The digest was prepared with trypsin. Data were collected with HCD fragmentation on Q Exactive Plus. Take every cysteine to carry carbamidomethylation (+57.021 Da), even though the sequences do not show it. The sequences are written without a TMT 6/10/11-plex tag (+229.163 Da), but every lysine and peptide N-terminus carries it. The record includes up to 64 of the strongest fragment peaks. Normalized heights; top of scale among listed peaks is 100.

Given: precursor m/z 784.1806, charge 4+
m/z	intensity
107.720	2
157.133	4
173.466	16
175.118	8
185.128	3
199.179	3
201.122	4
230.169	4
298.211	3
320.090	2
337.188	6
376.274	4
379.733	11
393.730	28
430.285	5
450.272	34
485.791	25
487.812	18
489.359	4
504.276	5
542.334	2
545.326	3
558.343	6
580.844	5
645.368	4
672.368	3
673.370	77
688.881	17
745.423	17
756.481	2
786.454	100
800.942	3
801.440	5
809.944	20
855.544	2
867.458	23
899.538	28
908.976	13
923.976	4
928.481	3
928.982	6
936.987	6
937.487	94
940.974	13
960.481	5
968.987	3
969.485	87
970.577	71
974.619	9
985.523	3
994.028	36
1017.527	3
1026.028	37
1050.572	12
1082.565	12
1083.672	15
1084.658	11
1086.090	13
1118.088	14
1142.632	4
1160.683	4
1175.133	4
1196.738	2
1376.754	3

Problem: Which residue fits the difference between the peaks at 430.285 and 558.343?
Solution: Spacing 128.058 -> glutamine (Q), residue mass 128.059.

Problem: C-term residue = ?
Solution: Arginine, symbol R.

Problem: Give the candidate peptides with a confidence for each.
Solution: SLQDIIAILGM(ox)DELSEADKLTVER
Match probability: 99%
Other possibilities: -

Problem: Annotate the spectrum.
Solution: [(157.133, "internal IA-CO"), (175.118, "y(1)"), (185.128, "internal IA"), (201.122, "internal LS"), (230.169, "whole tag"), (298.211, "internal IIA"), (320.090, "internal GM(ox)D"), (430.285, "b(2)"), (487.812, "y(6) 2+"), (504.276, "y(4)"), (545.326, "y(7) 2+"), (558.343, "b(3)"), (580.844, "y(8) 2+"), (645.368, "y(9) 2+"), (673.370, "b(4)"), (688.881, "y(10) 2+"), (745.423, "y(11) 2+"), (786.454, "b(5)"), (800.942, "y(12)-H2O 2+"), (801.440, "y(12)-H2O 2+ M+1"), (809.944, "y(12) 2+"), (867.458, "y(13) 2+"), (899.538, "b(6)"), (908.976, "y(14)-CH4SO 2+"), (937.487, "y(15)-CH4SO 2+"), (940.974, "y(14) 2+"), (960.481, "y(15)-H2O 2+"), (969.485, "y(15) 2+"), (970.577, "b(7)"), (974.619, "y(6)"), (994.028, "y(16)-CH4SO 2+"), (1026.028, "y(16) 2+"), (1050.572, "y(17)-CH4SO 2+"), (1082.565, "y(17) 2+"), (1086.090, "y(18)-CH4SO 2+"), (1118.088, "y(18) 2+"), (1160.683, "y(8)"), (1196.738, "b(9)"), (1376.754, "y(10)")]

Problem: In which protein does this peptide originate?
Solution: ATP synthase subunit beta (CTHT_0006240, G0RYC9, Chaetomium thermophilum), residues 425 to 448.

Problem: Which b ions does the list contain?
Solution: b2, b3, b4, b5, b6, b7 and b9.